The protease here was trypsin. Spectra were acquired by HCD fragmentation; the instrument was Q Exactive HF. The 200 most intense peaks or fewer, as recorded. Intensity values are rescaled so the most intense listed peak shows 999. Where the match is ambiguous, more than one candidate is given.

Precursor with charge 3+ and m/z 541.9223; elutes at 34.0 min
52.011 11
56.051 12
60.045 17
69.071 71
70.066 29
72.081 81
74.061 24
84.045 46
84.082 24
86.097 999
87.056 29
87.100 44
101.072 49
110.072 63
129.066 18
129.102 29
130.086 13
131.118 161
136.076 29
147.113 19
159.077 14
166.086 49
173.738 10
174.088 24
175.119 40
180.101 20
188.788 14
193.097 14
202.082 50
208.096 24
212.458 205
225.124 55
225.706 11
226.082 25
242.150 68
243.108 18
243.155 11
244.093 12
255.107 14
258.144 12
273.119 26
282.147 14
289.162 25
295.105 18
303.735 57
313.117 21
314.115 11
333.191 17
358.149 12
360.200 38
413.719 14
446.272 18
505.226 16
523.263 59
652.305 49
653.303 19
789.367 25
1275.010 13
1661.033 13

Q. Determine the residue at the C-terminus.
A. Arginine (R).

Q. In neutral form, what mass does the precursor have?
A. 1622.745 Da, calculated as (m/z − 1.00728) × 3.

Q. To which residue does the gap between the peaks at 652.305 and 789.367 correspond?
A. gap=137.062; residue=histidine (H); residue mass=137.059

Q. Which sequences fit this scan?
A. IQNSATGYHEYANR, almost certain

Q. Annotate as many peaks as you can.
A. imm. L/I (86.097); b2+ (242.150); imm. H (110.072); y4+ (523.263); b2-NH3+ (225.124); NS internal (202.082); imm. Q (101.072); y5+ (652.305); imm. E-H2O (84.045); imm. L/I isotope (87.100); y1+ (175.119); y3+ (360.200); imm. Y (136.076); imm. N (87.056); NSA internal (273.119); y6+ (789.367); y2+ (289.162); NS-CO internal (174.088); imm. T (74.061); y5+ isotope (653.303); QN internal (243.108); imm. S (60.045); y8++ (505.226); NSA-H2O internal (255.107); SA internal (159.077); GYH internal (358.149); b2+ isotope (243.155)